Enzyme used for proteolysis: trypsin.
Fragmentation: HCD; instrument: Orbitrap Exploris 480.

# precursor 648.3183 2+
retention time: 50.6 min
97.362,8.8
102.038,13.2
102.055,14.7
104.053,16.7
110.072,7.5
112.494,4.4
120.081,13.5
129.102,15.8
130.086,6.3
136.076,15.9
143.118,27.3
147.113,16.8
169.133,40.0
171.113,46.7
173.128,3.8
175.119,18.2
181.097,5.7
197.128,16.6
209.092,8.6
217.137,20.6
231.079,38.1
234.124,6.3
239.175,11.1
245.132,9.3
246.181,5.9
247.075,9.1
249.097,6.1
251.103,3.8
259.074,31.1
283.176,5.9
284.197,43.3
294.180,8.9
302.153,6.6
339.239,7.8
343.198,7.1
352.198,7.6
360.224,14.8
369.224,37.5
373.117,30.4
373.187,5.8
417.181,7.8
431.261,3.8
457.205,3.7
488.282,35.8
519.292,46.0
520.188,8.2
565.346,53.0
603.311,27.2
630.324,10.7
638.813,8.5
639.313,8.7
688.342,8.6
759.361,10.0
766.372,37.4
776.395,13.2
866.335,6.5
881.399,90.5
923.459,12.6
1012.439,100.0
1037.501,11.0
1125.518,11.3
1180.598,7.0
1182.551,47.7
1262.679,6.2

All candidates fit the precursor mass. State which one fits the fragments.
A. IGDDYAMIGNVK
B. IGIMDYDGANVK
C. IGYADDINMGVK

Best fit: B
For the b and y ions, the match counts are 6 for A, 13 for B and 6 for C.

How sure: near certain, 99%
Peak identities: 104.053 immonium M, 129.102 y1-H2O, 130.086 y1-NH3, 136.076 immonium Y, 143.118 a2, 147.113 y1, 171.113 b2, 217.137 IM-CO internal, 245.132 IM internal, 246.181 y2, 247.075 MD internal, 284.197 b3, 302.153 GIM internal, 343.198 y3-NH3, 360.224 y3, 417.181 GIMD internal, 431.261 y4, 488.282 y5, 603.311 y6, 639.313 prec-H2O²⁺, 766.372 y7, 881.399 y8, 1012.439 y9, 1125.518 y10, 1182.551 y11